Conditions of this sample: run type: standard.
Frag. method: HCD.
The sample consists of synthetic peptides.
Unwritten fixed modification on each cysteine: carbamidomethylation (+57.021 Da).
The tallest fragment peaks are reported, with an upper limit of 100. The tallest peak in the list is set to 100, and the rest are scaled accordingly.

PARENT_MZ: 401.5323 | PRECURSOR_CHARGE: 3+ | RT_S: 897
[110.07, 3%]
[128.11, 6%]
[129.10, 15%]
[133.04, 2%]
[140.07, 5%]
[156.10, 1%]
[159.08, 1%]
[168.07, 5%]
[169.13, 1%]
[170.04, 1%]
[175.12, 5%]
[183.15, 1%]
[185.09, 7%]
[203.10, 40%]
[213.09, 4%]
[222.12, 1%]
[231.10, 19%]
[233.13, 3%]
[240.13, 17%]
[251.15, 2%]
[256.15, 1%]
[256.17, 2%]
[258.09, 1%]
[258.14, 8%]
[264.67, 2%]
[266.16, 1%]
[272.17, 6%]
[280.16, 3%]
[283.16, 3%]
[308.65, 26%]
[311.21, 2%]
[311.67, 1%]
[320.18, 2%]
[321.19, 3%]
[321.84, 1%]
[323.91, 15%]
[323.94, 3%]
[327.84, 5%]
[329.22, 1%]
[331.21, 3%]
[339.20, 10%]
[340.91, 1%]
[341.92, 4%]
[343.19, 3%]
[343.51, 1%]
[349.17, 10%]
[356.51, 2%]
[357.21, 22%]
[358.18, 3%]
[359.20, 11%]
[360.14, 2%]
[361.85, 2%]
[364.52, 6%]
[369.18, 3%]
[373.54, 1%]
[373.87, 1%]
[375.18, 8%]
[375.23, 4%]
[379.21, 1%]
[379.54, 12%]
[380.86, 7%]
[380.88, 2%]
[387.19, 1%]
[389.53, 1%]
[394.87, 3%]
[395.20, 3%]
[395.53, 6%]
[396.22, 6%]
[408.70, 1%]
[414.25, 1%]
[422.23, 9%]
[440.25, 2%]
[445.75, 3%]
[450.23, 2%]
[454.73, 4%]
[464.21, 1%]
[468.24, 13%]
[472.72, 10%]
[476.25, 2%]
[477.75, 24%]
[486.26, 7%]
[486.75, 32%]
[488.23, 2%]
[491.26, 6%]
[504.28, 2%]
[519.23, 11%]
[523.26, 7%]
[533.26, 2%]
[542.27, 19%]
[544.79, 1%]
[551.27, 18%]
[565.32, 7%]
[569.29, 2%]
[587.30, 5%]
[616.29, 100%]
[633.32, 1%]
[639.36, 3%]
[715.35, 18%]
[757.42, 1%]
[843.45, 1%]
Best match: TEEKVPCSPR
Estimated confidence: near certain, 99%
Next best: n/a
PTMs: only the fixed ones; Matched intensity: 66%; Neutral mass: 1201.575 Da; Order not fixed by the main ion series: none
Fragment annotation: {"175.12": "y1", "272.17": "y2", "359.20": "y3", "519.23": "y4", "616.29": "y5", "308.65": "y5²⁺", "715.35": "y6", "358.18": "y6²⁺", "843.45": "y7", "422.23": "y7²⁺", "486.75": "y8²⁺", "551.27": "y9²⁺", "231.10": "b2", "360.14": "b3", "488.23": "b4", "587.30": "b5", "349.17": "y6-H2O²⁺", "477.75": "y8-H2O²⁺", "542.27": "y9-H2O²⁺", "213.09": "b2-H2O", "569.29": "b5-H2O", "203.10": "a2", "395.53": "p-H2O³⁺", "185.09": "internal-SP", "240.13": "internal-EK-H2O", "258.09": "internal-PC", "258.14": "internal-EK", "339.20": "internal-EKV-H2O", "357.21": "internal-EKV", "369.18": "internal-EEK-H2O", "387.19": "internal-EEK", "486.26": "internal-EEKV", "133.04": "imm C(cam)"}